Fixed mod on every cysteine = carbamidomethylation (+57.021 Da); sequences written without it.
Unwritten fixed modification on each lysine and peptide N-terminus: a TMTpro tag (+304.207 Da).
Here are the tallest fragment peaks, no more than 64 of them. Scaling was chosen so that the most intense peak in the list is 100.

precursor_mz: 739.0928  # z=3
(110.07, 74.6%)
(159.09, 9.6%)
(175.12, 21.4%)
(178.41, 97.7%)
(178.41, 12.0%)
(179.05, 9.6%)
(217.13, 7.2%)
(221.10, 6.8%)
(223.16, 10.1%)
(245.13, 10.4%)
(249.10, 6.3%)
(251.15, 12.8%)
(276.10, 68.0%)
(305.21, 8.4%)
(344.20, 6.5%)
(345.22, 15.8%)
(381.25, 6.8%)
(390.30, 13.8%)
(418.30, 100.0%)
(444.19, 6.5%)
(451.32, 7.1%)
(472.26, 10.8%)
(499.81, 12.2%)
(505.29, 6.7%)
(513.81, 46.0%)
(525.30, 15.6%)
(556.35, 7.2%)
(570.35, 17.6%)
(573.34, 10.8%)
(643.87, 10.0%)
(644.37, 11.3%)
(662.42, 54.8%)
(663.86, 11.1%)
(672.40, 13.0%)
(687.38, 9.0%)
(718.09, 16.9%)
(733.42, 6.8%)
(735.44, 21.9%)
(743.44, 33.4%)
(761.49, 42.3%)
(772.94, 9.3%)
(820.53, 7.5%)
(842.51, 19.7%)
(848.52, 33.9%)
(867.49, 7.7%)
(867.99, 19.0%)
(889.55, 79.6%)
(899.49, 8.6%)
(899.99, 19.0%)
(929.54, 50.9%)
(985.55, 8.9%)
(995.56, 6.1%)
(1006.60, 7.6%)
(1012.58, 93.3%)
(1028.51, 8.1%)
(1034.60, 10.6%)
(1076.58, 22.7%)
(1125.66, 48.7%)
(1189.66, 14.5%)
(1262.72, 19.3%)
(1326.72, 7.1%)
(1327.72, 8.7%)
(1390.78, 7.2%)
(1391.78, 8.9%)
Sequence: IPFVQHLM[+15.9949]SVAVVEAVR, 0.99
Modified residues: oxidation on M8
Mass error: +2.1 ppm
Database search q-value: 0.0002
Protein's organism: Homo sapiens
Neutral mass: 2214.257 Da
Stretches of unproven order: P2-F3, V13-E14, A15-V16
Ion assignments: 110.07 -> immonium H, 175.12 -> y1, 217.13 -> int. PF-CO, 223.16 -> int. HL-CO, 245.13 -> int. PF, 251.15 -> int. HL, 305.21 -> cleaved tag, 344.20 -> int. PFV, 345.22 -> y3, 390.30 -> a1, 418.30 -> b1, 472.26 -> int. PFVQ, 505.29 -> b6-NH3++, 513.81 -> b6++, 570.35 -> b7++, 573.34 -> y5, 643.87 -> b8++, 644.37 -> b8++ isotope, 662.42 -> b3, 663.86 -> y12++, 672.40 -> y6, 687.38 -> b9++, 733.42 -> prec-NH3+++, 743.44 -> y7, 761.49 -> b4, 842.51 -> y8, 867.49 -> y16-CH4SO++, 889.55 -> b5, 899.49 -> y16++, 929.54 -> y9, 1012.58 -> y10-CH4SO, 1076.58 -> y10, 1125.66 -> y11-CH4SO, 1189.66 -> y11, 1262.72 -> y12-CH4SO, 1326.72 -> y12, 1327.72 -> y12 isotope, 1390.78 -> y13-CH4SO, 1391.78 -> y13-CH4SO isotope

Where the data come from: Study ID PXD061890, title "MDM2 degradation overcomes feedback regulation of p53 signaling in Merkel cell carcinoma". The sample material stems from Homo sapiens. Digestion: trypsin. Mass spectrometer: Orbitrap Fusion Lumos. Fragmentation method: HCD.